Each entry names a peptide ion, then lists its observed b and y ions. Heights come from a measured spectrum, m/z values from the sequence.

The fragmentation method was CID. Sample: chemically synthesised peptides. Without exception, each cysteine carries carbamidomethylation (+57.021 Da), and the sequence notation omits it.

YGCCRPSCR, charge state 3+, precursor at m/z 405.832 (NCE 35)
794.307(1) b6
697.254(1) b5
541.153(1) b4
526.713(100) y8^2
521.189(1) b8^2
519.234(5) y4
498.202(32) y7^2
422.182(1) y3
418.187(18) y6^2
381.123(6) b3
349.131(10) b5^2
338.171(4) y5^2
335.150(1) y2
260.121(1) y4^2
221.092(6) b2
175.119(1) y1
168.078(1) y2^2

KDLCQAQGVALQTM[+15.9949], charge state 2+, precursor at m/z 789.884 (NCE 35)
1413.715(12) b13
1335.640(1) y12
1312.668(41) b12
1222.555(5) y11
1184.609(54) b11
1071.525(41) b10
1062.525(5) y10
1000.488(100) b9
934.466(14) y9
901.420(6) b8
863.429(14) y8
844.398(42) b7
735.371(34) y7
716.340(23) b6
707.361(78) b13^2
678.349(8) y6
656.838(5) b12^2
645.302(10) b5
592.808(3) b11^2
579.281(46) y5
536.266(2) b10^2
517.244(5) b4
508.244(17) y4
451.213(1) b8^2
395.159(17) y3
357.213(2) b3
267.101(22) y2
244.129(1) b2

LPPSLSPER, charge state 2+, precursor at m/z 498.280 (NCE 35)
882.468(1) y8
821.440(1) b8
785.415(100) y7
692.398(1) b7
688.362(4) y6
601.330(4) y5
595.345(2) b6
508.313(4) b5
488.246(10) y4
441.738(84) y8^2
401.214(4) y3
395.229(2) b4
393.211(30) y7^2
344.685(1) y6^2
308.197(1) b3
304.162(1) y2
301.169(1) y5^2
211.144(17) b2
175.119(1) y1

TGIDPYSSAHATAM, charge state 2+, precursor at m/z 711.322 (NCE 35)
1320.589(1) y13
1272.585(2) b13
1263.567(2) y12
1201.548(12) b12
1150.483(36) y11
1100.501(9) b11
1035.456(100) y10
1029.464(5) b10
938.404(7) y9
892.405(5) b9
821.368(3) b8
775.340(16) y8
734.336(6) b7
688.308(17) y7
660.798(7) y13^2
647.304(15) b6
636.796(45) b13^2
632.287(8) y12^2
601.278(17) b12^2
601.276(17) y6
575.745(12) y11^2
550.754(2) b11^2
530.239(8) y5
518.232(11) y10^2
515.235(2) b10^2
484.240(2) b5
469.705(3) y9^2
393.180(4) y4
388.174(3) y8^2
387.187(39) b4
322.143(1) y3
272.160(5) b3
221.095(1) y2

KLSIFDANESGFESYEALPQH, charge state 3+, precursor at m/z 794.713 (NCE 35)
1493.654(1) y13
1438.685(1) b13
1364.612(1) y12
1309.642(2) b12
1277.580(1) y11
1220.558(2) y10
1162.574(8) b11
1127.519(10) y20^2
1114.031(38) b20^2
1105.552(14) b10
1073.490(6) y9
1070.977(13) y19^2
1027.461(5) y18^2
1018.520(8) b9
1001.476(100) b18^2
944.934(33) b17^2
909.415(16) b16^2
897.384(5) y16^2
889.478(4) b8
857.415(8) y7
844.894(12) b15^2
839.871(5) y15^2
804.352(5) y14^2
775.435(27) b7
763.362(14) b14^2
747.331(6) y13^2
719.846(19) b13^2
704.398(4) b6
694.352(11) y6
655.325(4) b12^2
639.293(12) y11^2
610.783(2) y10^2
589.371(3) b5
565.309(11) y5
553.280(2) b10^2
537.249(2) y9^2
494.272(21) y4
472.727(2) y8^2
445.243(2) b8^2
442.302(3) b4
429.211(3) y7^2
388.221(2) b7^2
381.188(38) y3
329.218(1) b3
295.189(1) b5^2
284.135(2) y2
283.158(1) y5^2
242.186(1) b2

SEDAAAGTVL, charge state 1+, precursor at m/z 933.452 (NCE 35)
802.358(100) b9
717.378(1) y8
703.289(26) b8
602.351(6) y7
602.242(6) b7
545.220(10) b6
531.314(4) y6
474.183(3) b5
460.277(8) y5
403.146(1) b4
389.239(1) y4
332.218(1) y3
332.109(1) b3

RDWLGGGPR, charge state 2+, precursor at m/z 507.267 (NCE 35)
857.426(31) y8
839.416(13) b8
742.399(100) y7
742.363(100) b7
685.342(15) b6
628.320(11) b5
571.299(20) b4
556.320(15) y6
458.215(9) b3
443.236(18) y5
429.217(1) y8^2
420.212(2) b8^2
386.215(4) y4
371.703(1) y7^2
371.685(1) b7^2
343.174(1) b6^2
329.193(3) y3
286.153(1) b4^2
272.172(33) y2
272.135(33) b2
175.119(8) y1